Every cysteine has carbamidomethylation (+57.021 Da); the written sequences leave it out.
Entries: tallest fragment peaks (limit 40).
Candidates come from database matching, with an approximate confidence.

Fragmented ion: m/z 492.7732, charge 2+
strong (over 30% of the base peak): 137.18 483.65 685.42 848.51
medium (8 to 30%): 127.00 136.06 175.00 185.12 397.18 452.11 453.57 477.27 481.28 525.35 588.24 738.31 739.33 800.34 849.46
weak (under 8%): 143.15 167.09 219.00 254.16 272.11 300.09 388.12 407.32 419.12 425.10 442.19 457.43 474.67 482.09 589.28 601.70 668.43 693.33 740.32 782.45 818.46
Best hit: K(+8)YCQVIR(+10), 99%
Theoretical neutral mass: 983.5341 Da
Precursor error: -2.3 ppm
Matched intensity: 60%
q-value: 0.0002
Source protein: Large ribosomal subunit protein uL3 (RPL3, P39023)
Protein's organism: Homo sapiens
Neutral mass: 983.532 Da
Marked peaks:
m/z 136.06: imm Y
m/z 167.09: y1-18
m/z 185.12: y1
m/z 272.11: a2
m/z 300.09: b2
m/z 397.18: y3
m/z 442.19: b3-18
m/z 483.65: precursor-18^2
m/z 525.35: y4
m/z 588.24: b4
m/z 668.43: y5-17
m/z 685.42: y5
m/z 782.45: b6-18
m/z 800.34: b6
m/z 848.51: y6
m/z 849.46: y6 M+1

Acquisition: The biological material was derived from Homo sapiens. Sample details: strain: HEK293 Flp-In T-REx; material: whole cell lysate; medium: SILAC DMEM high glucose with 10% dialyzed FBS; time: 72 h after siRNA transfection; silac mix: TRABD siRNA versus non-targeting siRNA. Proteins were digested with trypsin. For these measurements the instrument was Orbitrap Ascend and fragmentation was done by HCD. Expect fragment mass errors of up to 0.5 m/z.